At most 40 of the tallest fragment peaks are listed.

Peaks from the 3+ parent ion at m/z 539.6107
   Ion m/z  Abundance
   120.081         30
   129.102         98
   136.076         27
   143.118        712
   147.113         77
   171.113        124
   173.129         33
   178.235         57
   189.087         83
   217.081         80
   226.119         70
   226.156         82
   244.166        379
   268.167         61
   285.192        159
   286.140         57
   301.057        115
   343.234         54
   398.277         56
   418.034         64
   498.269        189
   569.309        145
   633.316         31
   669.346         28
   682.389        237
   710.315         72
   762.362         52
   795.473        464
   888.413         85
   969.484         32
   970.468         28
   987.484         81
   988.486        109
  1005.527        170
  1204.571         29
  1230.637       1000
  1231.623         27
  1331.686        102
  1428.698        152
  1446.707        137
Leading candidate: GIDTPQEEEFKVPK (99%)
Chemical formula: C72H113N17O25; Monoisotopic mass: 1615.8094 Da; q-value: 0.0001; From protein: Proteasome-associated protein ECM29 homolog (LOC113495072, A0A7E5VME0); Precursor neutral mass: 1615.810 Da; Order not fixed by the main ion series: G1-I2, P5-Q6, E7-K11
Identified fragments: [(120.08, "immonium F"), (129.10, "y_1-H2O+"), (143.12, "a_2+"), (147.11, "y_1+"), (171.11, "b_2+"), (189.09, "int. DT-CO"), (217.08, "int. DT"), (226.12, "int. PQ"), (226.16, "y_2-H2O+"), (244.17, "y_2+"), (286.14, "b_3+"), (343.23, "y_3+"), (1005.53, "y_8+"), (1230.64, "y_10+"), (1331.69, "y_11+"), (1428.70, "y_12-H2O+"), (1446.71, "y_12+")]

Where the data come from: Species listed for the study: Spodoptera frugiperda and Trichoplusia ni. Experimental condition: strain: High Five; material: cells; extract: tryptic peptides, high pH reversed-phase prefractionated; method: MaxQuant Andromeda peak list, HCD FTMS. Proteolysis: trypsin. Peaks come from MaxQuant's processed lists, in which most multiply charged fragments are given as 1+.